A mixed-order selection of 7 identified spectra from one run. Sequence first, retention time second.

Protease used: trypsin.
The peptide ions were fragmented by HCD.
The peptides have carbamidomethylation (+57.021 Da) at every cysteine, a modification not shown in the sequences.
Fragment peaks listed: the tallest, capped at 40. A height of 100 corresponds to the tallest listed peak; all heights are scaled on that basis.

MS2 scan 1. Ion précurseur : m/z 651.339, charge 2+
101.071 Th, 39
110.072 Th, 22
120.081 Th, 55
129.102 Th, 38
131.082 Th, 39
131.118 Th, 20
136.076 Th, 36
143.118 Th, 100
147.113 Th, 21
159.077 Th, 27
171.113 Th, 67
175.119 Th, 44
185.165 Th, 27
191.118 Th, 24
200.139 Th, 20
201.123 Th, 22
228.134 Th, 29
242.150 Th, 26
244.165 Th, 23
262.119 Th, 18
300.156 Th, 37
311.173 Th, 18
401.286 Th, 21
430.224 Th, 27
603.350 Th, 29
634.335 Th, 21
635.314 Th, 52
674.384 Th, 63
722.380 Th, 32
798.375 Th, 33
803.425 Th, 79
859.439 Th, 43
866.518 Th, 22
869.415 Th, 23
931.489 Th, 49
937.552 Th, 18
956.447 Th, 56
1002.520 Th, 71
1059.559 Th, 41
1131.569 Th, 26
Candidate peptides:
1. GIEAQEASDLIR (secure, 99%)
Peak labels: 101.071 [imm(Q)], 131.082 [int AS-CO], 143.118 [a2], 159.077 [int AS], 171.113 [b2], 175.119 [y1], 300.156 [b3], 401.286 [y3], 603.350 [y5], 674.384 [y6], 803.425 [y7], 931.489 [y8], 1002.520 [y9], 1131.569 [y10]
Elution time: 76.2 minutes

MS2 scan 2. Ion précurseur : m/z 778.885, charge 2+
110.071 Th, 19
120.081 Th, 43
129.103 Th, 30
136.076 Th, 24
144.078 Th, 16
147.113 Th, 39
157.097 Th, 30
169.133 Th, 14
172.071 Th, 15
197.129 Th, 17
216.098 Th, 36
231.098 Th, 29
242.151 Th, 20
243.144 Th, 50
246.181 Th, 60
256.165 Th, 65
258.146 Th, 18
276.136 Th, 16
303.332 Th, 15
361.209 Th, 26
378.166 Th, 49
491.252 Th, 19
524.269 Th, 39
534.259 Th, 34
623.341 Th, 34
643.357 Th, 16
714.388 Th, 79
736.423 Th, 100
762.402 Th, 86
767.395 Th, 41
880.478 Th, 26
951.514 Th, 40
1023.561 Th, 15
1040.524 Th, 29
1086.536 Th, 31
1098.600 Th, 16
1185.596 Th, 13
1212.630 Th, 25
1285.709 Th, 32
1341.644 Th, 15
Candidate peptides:
1. TNENFAIYSDALAK (secure, 99%)
Peak labels: 120.081 [imm(F)], 129.103 [y1-H2O], 136.076 [imm(Y)], 147.113 [y1], 216.098 [b2], 256.165 [int ALA], 767.395 [y7], 880.478 [y8], 951.514 [y9], 1212.630 [y11]
Elution time: 89.2 minutes

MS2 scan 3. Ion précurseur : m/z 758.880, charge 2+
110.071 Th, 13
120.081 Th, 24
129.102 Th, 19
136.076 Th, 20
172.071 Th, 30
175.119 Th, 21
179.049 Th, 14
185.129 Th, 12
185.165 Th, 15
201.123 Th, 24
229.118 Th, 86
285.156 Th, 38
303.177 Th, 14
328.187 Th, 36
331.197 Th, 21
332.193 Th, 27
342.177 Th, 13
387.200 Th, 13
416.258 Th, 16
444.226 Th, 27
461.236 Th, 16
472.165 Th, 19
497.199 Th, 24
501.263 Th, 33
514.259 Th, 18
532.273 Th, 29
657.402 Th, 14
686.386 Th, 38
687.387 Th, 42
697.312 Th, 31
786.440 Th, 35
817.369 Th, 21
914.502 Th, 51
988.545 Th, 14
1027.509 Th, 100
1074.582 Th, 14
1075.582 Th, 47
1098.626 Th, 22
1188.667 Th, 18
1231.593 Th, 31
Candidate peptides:
1. DSDTALQEQILQR (probable, 95%)
Peak labels: 175.119 [y1], 303.177 [y2], 416.258 [y3], 472.165 [b5-H2O], 657.402 [y5], 786.440 [y6], 914.502 [y7], 1098.626 [y9]
Elution time: 84.0 minutes

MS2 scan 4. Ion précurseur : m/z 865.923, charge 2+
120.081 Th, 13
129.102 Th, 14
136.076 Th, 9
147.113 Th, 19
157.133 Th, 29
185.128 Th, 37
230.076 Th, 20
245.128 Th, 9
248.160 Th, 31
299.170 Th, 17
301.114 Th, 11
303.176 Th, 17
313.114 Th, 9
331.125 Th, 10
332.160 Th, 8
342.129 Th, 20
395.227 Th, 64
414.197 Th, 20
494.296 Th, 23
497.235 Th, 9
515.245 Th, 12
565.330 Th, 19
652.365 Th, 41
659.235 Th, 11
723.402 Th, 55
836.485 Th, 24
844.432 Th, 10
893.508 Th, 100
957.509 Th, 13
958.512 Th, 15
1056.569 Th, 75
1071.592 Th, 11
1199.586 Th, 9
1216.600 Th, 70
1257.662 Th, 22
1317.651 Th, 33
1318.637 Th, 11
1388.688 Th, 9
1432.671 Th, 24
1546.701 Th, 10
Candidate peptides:
1. LANDTCYGLASAVFTK (secure, 99%)
Peak labels: 120.081 [imm(F)], 129.102 [y1-H2O], 136.076 [imm(Y)], 147.113 [y1], 157.133 [a2], 185.128 [b2], 230.076 [int ND], 248.160 [y2], 299.170 [b3], 301.114 [int AND], 313.114 [int NDT-H2O], 331.125 [int NDT], 395.227 [y3], 414.197 [b4], 494.296 [y4], 497.235 [b5-H2O], 515.245 [b5], 565.330 [y5], 652.365 [y6], 723.402 [y7], 836.485 [y8], 893.508 [y9], 1056.569 [y10], 1216.600 [y11], 1317.651 [y12], 1432.671 [y13]
Elution time: 98.2 minutes

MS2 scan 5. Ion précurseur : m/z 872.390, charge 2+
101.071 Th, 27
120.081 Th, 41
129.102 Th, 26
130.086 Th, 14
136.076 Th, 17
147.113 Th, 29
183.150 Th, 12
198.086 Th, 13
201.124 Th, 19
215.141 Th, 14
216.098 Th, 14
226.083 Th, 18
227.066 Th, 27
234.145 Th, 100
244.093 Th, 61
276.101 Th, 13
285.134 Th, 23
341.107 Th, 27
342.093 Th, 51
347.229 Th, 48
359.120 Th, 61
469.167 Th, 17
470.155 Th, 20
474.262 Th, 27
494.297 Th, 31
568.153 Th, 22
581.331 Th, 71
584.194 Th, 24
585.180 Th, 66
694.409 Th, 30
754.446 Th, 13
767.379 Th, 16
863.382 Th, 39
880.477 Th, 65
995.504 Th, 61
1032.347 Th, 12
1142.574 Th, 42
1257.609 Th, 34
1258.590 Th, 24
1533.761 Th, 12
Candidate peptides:
1. QDDQDFDGEISFISK (secure, 99%)
Peak labels: 101.071 [a1], 120.081 [imm(F)], 129.102 [y1-H2O], 130.086 [y1-NH3], 147.113 [y1], 201.124 [int IS], 216.098 [a2], 226.083 [b2-H2O], 227.066 [b2-NH3], 234.145 [y2], 244.093 [b2], 341.107 [b3-H2O], 342.093 [b3-NH3], 347.229 [y3], 359.120 [b3], 469.167 [b4-H2O], 470.155 [b4-NH3], 494.297 [y4], 581.331 [y5], 584.194 [b5-H2O], 585.180 [b5-NH3], 694.409 [y6], 863.382 [precursor-H2O(2+)], 880.477 [y8], 995.504 [y9], 1032.347 [b9-H2O], 1142.574 [y10], 1257.609 [y11]
Elution time: 101.2 minutes

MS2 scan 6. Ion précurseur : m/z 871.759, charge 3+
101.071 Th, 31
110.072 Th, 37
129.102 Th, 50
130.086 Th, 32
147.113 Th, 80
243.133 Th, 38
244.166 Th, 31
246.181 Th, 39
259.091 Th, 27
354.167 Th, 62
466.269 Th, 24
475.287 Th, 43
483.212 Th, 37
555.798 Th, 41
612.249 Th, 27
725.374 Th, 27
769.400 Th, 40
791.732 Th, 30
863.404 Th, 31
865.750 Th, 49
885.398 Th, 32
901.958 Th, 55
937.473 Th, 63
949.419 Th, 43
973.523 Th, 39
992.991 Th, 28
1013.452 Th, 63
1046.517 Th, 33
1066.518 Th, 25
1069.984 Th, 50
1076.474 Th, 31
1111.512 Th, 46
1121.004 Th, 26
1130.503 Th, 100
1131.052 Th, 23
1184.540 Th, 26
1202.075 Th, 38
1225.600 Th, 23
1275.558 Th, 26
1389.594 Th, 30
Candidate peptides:
1. (-17.03)-QELEEQAHQAQLDHEQQITQVK (secure, 99%)
Peak labels: 101.071 [imm(Q)], 110.072 [imm(H)], 129.102 [y1-H2O], 130.086 [y1-NH3], 147.113 [y1], 243.133 [int EL], 246.181 [y2], 259.091 [int EE], 354.167 [b3], 475.287 [y4], 483.212 [b4], 555.798 [y9(2+)], 612.249 [b5], 725.374 [y12-NH3(2+)], 769.400 [y13(2+)], 791.732 [y20(3+)], 865.750 [precursor-H2O(3+)], 885.398 [b15(2+)], 901.958 [y15(2+)], 937.473 [y16(2+)], 949.419 [b16(2+)], 973.523 [y8], 992.991 [y17-NH3(2+)], 1013.452 [b17(2+)], 1069.984 [b18(2+)], 1076.474 [b9], 1111.512 [b19-H2O(2+)], 1184.540 [b20(2+)], 1225.600 [y10], 1275.558 [b11]
Elution time: 72.7 minutes

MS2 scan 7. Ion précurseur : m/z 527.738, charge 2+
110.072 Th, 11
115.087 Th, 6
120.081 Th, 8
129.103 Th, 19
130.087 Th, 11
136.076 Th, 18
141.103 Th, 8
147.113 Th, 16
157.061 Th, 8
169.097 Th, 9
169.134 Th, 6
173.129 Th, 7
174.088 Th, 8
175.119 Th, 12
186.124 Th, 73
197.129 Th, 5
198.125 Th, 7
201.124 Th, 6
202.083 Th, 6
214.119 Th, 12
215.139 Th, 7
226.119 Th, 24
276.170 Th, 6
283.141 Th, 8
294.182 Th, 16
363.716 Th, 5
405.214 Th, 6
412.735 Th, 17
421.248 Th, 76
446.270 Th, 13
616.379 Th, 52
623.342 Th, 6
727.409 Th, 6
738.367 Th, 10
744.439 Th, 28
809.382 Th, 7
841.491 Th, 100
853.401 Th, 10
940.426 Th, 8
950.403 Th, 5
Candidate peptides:
1. NSDDSLEFK (secure, 99%)
Peak labels: 120.081 [imm(F)], 129.103 [y1-H2O], 130.087 [y1-NH3], 147.113 [y1], 174.088 [a2], 202.083 [b2], 276.170 [y2-H2O], 294.182 [y2], 405.214 [y3-H2O], 623.342 [y5], 738.367 [y6], 853.401 [y7], 940.426 [y8]
Elution time: 55.0 minutes